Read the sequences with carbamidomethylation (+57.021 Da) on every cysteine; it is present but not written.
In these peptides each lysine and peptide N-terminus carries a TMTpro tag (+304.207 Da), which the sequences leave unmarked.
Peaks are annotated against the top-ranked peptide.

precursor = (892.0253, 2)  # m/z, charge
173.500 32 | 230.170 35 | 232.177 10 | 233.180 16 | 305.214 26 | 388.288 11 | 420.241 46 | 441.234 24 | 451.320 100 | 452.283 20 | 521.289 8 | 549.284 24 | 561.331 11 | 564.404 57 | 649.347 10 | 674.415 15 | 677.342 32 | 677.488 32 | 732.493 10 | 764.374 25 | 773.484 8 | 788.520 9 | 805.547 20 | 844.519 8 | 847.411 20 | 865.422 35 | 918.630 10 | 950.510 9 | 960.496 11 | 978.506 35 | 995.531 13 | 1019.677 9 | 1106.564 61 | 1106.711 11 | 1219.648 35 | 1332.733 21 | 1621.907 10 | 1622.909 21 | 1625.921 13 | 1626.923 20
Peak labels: 451.320 -> y1 | 564.404 -> y2 | 677.488 -> y3 | 805.547 -> y4 | 918.630 -> y5 | 1019.677 -> y6 | 1106.711 -> y7 | 420.241 -> b1 | 549.284 -> b2 | 677.342 -> b3 | 764.374 -> b4 | 865.422 -> b5 | 978.506 -> b6 | 1106.564 -> b7 | 1219.648 -> b8 | 1332.733 -> b9 | 788.520 -> y4-NH3 | 847.411 -> b5-H2O | 960.496 -> b6-H2O | 521.289 -> a2 | 649.347 -> a3 | 950.510 -> a6 | 305.214 -> intact tag
Candidates:
1) DEQSTLQLLK	99%
Error: -1.3 ppm | Intensity explained: 70%

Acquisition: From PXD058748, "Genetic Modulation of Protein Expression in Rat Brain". Taxonomy: Rattus norvegicus. Sample details: material: whole brain. enzyme=trypsin. Which instrument and fragmentation? Orbitrap Fusion and HCD.